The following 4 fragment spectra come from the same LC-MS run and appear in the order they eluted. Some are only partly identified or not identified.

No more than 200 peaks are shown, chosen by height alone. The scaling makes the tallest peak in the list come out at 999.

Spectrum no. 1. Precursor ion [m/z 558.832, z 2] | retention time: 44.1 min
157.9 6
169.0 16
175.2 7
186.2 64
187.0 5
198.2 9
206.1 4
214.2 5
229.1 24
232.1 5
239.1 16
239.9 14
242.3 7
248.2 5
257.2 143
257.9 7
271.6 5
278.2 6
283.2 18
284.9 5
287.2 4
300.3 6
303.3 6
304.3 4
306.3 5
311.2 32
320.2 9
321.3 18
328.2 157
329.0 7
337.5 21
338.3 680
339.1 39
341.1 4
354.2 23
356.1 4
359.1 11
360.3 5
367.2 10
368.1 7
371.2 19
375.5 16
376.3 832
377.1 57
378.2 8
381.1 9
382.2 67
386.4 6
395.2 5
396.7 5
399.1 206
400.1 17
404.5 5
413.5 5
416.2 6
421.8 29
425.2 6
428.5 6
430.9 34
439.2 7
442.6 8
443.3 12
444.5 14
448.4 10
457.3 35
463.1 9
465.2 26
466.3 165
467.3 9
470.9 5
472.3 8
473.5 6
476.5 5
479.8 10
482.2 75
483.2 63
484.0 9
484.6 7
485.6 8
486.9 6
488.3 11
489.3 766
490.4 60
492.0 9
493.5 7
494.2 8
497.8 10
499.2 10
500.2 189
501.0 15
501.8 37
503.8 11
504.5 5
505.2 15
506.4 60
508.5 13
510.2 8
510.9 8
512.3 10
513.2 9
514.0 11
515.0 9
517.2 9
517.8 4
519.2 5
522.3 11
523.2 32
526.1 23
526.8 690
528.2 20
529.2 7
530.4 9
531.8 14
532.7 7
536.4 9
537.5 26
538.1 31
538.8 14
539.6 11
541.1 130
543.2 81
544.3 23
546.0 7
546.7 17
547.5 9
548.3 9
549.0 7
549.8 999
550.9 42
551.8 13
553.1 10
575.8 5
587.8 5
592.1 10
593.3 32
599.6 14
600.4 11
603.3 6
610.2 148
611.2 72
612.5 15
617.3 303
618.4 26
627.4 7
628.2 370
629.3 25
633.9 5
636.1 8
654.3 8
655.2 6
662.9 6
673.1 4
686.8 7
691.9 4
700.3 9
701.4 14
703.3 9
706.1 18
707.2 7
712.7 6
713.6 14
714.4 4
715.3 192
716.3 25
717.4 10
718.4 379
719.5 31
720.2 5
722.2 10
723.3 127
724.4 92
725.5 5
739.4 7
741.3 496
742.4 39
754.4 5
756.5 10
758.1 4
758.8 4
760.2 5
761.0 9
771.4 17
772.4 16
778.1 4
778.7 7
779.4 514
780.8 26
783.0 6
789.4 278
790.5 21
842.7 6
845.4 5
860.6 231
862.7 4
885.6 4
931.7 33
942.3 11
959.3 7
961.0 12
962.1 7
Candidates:
1. NAAAATQIK[+229.1629] (secure)
Mods: a TMT 6/10/11-plex tag on K9; Organism: Paratrimastix pyriformis
Matched peaks:
| m/z | ion |
|---|---|
| 376.3 | y(1) |
| 489.3 | y(2) |
| 617.3 | y(3) |
| 718.4 | y(4) |
| 789.4 | y(5) |
| 860.6 | y(6) |
| 430.9 | y(6)^2+ |
| 931.7 | y(7) |
| 466.3 | y(7)^2+ |
| 501.8 | y(8)^2+ |
| 257.2 | b(3) |
| 328.2 | b(4) |
| 399.1 | b(5) |
| 500.2 | b(6) |
| 628.2 | b(7) |
| 741.3 | b(8) |
| 311.2 | b(4)-NH3 |
| 382.2 | b(5)-NH3 |
| 482.2 | b(6)-H2O |
| 610.2 | b(7)-H2O |
| 723.3 | b(8)-H2O |
| 229.1 | a(3) |
| 549.8 | parent-H2O^2+ |
| 377.1 | y(1) iso1 |
| 400.1 | b(5) iso1 |
| 490.4 | y(2) iso1 |
| 618.4 | y(3) iso1 |
| 629.3 | b(7) iso1 |
| 719.5 | y(4) iso1 |
| 742.4 | b(8) iso1 |
| 790.5 | y(5) iso1 |

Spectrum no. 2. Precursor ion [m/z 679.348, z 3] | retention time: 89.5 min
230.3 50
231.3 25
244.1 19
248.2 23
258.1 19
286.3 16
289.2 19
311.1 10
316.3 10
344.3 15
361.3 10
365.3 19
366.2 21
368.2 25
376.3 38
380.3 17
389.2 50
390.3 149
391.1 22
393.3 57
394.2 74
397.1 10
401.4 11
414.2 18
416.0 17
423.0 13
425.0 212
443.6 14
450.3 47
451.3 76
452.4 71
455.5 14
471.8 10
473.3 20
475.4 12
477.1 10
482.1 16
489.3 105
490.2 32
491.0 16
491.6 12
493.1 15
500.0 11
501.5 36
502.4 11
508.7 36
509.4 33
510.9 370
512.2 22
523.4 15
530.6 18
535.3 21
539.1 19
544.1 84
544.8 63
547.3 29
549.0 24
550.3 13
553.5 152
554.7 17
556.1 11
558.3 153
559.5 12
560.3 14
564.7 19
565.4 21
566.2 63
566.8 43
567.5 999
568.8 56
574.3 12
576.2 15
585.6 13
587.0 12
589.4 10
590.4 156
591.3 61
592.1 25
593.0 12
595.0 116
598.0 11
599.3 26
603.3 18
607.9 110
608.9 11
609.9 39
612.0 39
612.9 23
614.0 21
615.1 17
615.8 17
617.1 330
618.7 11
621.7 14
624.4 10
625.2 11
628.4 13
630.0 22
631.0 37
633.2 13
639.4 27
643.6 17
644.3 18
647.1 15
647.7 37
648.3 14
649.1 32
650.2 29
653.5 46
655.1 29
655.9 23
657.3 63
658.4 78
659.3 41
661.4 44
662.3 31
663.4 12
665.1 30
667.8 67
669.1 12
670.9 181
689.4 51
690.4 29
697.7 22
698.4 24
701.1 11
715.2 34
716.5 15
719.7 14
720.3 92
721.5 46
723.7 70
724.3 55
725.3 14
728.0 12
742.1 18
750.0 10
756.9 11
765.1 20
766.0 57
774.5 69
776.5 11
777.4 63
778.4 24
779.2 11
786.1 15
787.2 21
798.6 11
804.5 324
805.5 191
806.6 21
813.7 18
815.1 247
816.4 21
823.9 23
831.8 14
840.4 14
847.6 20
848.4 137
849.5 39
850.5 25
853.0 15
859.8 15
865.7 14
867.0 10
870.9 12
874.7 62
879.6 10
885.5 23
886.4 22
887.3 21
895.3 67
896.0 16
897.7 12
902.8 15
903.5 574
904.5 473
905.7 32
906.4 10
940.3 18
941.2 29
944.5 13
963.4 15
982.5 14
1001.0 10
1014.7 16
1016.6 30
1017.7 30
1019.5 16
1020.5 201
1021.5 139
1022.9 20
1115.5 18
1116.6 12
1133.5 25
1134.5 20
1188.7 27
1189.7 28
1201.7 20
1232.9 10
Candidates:
1. [+229.1629]-C[+57.0215]TTGAGAN[+0.9840]GIVDVTVTNR (probable)
Mods: a TMT 6/10/11-plex tag on the N-terminus, carbamidomethylation on C1 and deamidation on N8; Organism: Paratrimastix pyriformis
Matched peaks:
| m/z | ion |
|---|---|
| 489.3 | y(4) |
| 590.4 | y(5) |
| 689.4 | y(6) |
| 804.5 | y(7) |
| 903.5 | y(8) |
| 1016.6 | y(9) |
| 1188.7 | y(11) |
| 595.0 | y(11)^2+ |
| 720.3 | b(5) |
| 777.4 | b(6) |
| 848.4 | b(7) |
| 425.0 | b(7)^2+ |
| 1020.5 | b(9) |
| 510.9 | b(9)^2+ |
| 1133.5 | b(10) |
| 567.5 | b(10)^2+ |
| 617.1 | b(11)^2+ |
| 885.5 | y(8)-H2O |
| 558.3 | b(10)-H2O^2+ |
| 607.9 | b(11)-H2O^2+ |
| 390.3 | y(3) or b(1) |
| 815.1 | b(15)-H2O^2+ or y(17)-H2O^2+ |
| 490.2 | y(4) iso1 |
| 591.3 | y(5) iso1 |
| 690.4 | y(6) iso1 |
| 721.5 | b(5) iso1 |
| 778.4 | b(6) iso1 |
| 805.5 | y(7) iso1 |
| 849.5 | b(7) iso1 |
| 1021.5 | b(9) iso1 |
| 1134.5 | b(10) iso1 |

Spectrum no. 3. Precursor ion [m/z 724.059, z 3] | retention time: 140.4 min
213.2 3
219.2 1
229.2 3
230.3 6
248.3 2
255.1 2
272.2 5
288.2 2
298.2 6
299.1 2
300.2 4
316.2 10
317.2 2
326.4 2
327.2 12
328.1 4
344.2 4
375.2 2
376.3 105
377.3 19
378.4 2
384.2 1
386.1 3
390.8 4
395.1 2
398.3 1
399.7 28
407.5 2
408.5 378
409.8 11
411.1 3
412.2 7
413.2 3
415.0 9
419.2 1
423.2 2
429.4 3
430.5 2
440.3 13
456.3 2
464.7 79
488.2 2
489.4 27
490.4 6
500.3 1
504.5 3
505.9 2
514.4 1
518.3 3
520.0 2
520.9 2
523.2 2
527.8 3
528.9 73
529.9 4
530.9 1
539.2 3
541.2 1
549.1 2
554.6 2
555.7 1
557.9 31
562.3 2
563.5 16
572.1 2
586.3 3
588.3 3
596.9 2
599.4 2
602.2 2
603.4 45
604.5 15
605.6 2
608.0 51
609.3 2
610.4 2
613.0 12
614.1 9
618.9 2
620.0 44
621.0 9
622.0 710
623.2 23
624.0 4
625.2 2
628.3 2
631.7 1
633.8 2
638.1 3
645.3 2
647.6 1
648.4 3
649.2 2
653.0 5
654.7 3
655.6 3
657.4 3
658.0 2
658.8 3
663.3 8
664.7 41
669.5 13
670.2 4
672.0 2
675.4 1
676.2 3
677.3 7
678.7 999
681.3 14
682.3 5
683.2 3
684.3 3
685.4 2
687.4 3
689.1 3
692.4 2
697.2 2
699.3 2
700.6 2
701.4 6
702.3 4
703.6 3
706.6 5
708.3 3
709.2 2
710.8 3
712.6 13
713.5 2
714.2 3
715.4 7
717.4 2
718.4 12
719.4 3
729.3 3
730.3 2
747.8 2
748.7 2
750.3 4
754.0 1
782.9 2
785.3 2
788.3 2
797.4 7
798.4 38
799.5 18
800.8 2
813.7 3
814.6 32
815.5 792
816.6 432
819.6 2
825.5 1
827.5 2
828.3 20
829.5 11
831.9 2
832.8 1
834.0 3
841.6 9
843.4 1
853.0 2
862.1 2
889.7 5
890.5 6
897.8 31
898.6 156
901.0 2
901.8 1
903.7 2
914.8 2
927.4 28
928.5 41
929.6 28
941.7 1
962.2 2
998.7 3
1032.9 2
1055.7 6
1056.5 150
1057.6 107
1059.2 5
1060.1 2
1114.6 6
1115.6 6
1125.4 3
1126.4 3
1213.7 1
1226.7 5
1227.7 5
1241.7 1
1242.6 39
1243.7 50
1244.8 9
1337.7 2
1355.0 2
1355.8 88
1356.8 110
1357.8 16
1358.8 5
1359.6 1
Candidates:
1. [+229.1629]-NSSYFVEWIPN[+0.9840]NIK[+229.1629] (uncertain)
2. [+229.1629]-NSSYFVEWIPNN[+0.9840]IK[+229.1629] (uncertain)
Matched peaks (best match):
| m/z | ion |
|---|---|
| 376.3 | y(1) |
| 489.4 | y(2) |
| 603.4 | y(3) |
| 815.5 | y(5) |
| 408.5 | y(5)^2+ |
| 928.5 | y(6) |
| 557.9 | y(7)^2+ |
| 1243.7 | y(8) |
| 927.4 | b(6) |
| 1056.5 | b(7) |
| 528.9 | b(7)^2+ |
| 1242.6 | b(8) |
| 622.0 | b(8)^2+ |
| 1355.8 | b(9) |
| 678.7 | b(9)^2+ |
| 798.4 | y(5)-NH3 |
| 377.3 | y(1) iso1 |
| 490.4 | y(2) iso1 |
| 604.5 | y(3) iso1 |
| 799.5 | y(5)-NH3 iso1 |
| 816.6 | y(5) iso1 |
| 929.6 | y(6) iso1 |
| 1057.6 | b(7) iso1 |
| 1244.8 | y(8) iso1 |

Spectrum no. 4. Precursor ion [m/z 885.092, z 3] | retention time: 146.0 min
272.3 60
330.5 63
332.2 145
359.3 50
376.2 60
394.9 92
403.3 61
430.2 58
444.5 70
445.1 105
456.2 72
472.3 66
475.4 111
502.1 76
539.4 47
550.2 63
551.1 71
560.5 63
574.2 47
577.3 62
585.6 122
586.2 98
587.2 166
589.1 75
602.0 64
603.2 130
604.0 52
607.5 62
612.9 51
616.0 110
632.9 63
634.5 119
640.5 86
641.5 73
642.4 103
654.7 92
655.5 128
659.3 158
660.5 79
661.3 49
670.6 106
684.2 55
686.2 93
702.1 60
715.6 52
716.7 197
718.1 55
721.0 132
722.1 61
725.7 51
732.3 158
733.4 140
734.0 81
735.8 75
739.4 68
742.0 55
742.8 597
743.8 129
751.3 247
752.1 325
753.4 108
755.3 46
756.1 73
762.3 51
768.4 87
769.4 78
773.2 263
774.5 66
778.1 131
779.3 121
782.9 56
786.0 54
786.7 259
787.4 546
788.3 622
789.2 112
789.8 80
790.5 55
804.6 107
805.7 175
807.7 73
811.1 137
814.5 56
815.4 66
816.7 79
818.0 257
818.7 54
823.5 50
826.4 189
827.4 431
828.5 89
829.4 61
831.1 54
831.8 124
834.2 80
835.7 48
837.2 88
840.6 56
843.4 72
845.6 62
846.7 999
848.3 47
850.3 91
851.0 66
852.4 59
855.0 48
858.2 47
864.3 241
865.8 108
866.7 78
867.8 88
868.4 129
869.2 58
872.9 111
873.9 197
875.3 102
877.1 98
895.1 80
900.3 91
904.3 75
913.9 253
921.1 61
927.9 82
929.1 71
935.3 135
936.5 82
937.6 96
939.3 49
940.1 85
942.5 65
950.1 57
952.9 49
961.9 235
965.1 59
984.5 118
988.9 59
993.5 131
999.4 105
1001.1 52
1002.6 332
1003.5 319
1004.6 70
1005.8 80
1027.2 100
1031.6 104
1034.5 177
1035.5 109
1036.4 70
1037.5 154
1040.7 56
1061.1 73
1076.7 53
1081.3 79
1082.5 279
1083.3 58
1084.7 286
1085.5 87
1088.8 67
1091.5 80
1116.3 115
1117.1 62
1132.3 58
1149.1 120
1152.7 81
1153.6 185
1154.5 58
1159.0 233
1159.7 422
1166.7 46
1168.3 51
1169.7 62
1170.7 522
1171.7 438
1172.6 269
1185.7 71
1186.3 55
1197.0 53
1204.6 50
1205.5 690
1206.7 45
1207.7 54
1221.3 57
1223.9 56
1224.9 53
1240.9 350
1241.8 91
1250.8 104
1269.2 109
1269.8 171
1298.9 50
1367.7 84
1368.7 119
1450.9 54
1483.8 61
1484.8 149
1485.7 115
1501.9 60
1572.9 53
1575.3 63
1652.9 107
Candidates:
1. [+229.1629]-GC[+57.0215]IVEVDPAPYAAWYEQHYGV (secure)
Mods: a TMT 6/10/11-plex tag on the N-terminus and carbamidomethylation on C2; Organism: Paratrimastix pyriformis; Specificity: one end was not made by the enzyme
Matched peaks:
| m/z | ion |
|---|---|
| 475.4 | y(4) |
| 603.2 | y(5) |
| 732.3 | y(6) |
| 826.4 | y(14)^2+ |
| 659.3 | b(4) |
| 788.3 | b(5) |
| 1002.6 | b(7) |
| 1170.7 | b(9) |
| 634.5 | b(10)^2+ |
| 1501.9 | b(12) |
| 1572.9 | b(13) |
| 787.4 | b(13)^2+ |
| 984.5 | b(7)-H2O |
| 742.8 | y(12)^2+ or b(12)-H2O^2+ |
| 778.1 | y(13)^2+ or b(13)-H2O^2+ |
| 1152.7 | y(9) or b(9)-H2O |
| 660.5 | b(4) iso1 |
| 789.2 | b(5) iso1 |
| 1171.7 | b(9) iso1 |

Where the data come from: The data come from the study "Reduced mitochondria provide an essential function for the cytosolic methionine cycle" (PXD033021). The material is from Paratrimastix pyriformis. Recorded for this sample: material: cells; tmt channels: differential centrifugation subcellular fractions (LOPIT). The proteins had been digested by trypsin. Fragment spectra were generated by CID and measured on Orbitrap Fusion. MS2 resolution: low (0.5 m/z tolerance).